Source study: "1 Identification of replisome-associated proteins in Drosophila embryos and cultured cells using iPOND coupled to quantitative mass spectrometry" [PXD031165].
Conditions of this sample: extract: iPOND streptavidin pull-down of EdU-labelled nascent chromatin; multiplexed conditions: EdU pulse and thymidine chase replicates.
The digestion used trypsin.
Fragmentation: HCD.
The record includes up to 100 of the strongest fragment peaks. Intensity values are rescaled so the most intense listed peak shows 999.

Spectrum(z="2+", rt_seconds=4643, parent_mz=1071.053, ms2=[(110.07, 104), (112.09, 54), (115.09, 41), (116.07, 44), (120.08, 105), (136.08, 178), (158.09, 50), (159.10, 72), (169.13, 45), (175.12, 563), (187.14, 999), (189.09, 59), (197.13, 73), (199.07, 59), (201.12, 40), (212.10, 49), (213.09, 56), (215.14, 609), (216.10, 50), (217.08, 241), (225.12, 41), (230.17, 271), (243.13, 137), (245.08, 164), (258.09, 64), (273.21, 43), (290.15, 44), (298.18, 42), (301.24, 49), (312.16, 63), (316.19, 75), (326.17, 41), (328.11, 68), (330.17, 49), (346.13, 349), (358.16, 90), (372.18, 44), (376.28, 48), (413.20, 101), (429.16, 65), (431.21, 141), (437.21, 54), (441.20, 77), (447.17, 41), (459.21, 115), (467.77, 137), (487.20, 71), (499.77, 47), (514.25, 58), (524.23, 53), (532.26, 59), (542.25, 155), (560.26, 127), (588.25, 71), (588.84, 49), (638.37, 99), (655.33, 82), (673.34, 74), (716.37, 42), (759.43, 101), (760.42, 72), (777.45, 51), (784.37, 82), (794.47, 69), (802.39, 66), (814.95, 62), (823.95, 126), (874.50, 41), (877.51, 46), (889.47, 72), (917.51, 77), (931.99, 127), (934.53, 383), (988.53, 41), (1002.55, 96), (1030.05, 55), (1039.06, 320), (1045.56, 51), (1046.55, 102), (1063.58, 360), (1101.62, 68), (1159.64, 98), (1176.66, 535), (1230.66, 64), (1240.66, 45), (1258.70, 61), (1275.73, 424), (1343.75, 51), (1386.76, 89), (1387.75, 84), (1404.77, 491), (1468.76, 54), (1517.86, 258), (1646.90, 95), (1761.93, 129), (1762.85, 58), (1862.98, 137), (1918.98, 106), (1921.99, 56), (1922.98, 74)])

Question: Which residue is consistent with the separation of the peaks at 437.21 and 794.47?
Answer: The step is 357.26; lysine (K) with a TMT 6/10/11-plex tag has residue mass 357.26 and matches it.

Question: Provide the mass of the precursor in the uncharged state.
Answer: First m/z − 1.00728, then × 2: 2140.091 Da.

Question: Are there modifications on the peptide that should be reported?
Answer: Yes, as follows: oxidation on M12 and a TMT 6/10/11-plex tag on K13.

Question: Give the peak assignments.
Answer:
ion	m/z
y1 +R	175.12
y2 +D	290.15
y3 +F	437.21
y4 +K[+229.1629]	794.47
y8	1240.66
y10 +EV	1468.76
b2 +TL	215.14
b3 +T	316.19
b4 +D	431.21
b5 +E	560.26
b6 +L	673.34
b7 +E	802.39
y1-NH3	158.09
y4-NH3	777.45
y5-CH4SO	877.51
y6-CH4SO	934.53
y7-CH4SO	1063.58
y8-CH4SO	1176.66
y9-CH4SO	1275.73
y10-CH4SO	1404.77
y11-CH4SO	1517.86
y12-CH4SO	1646.90
y13-CH4SO	1761.93
y14-CH4SO	1862.98
b2-H2O	197.13
b3-H2O	298.18
b4-H2O	413.20
b5-H2O	542.25
b6-H2O	655.33
b7-H2O	784.37
a2	187.14
a5	532.26
parent-CH4SO 2+	1039.06
internal-LTD-H2O	312.16
internal-TDE-H2O	328.11
internal-LTD	330.17
internal-TDE	346.13
internal-DEL	358.16
internal-ELE	372.18
internal-LTDE	459.21
internal-DELE	487.20
immonium R-NH3	112.09
immonium F	120.08
cleaved tag	230.17

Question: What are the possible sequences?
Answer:
- TLTDELEVIEGM[+15.9949]K[+229.1629]FDR [99%]

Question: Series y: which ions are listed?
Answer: y1, y2, y3, y4, y8 and y10.

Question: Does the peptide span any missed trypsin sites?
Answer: 1, located after K13.

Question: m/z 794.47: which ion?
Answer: For m/z 794.47, the assignment is y4: the last 4 residues (KFDR), charge 1+.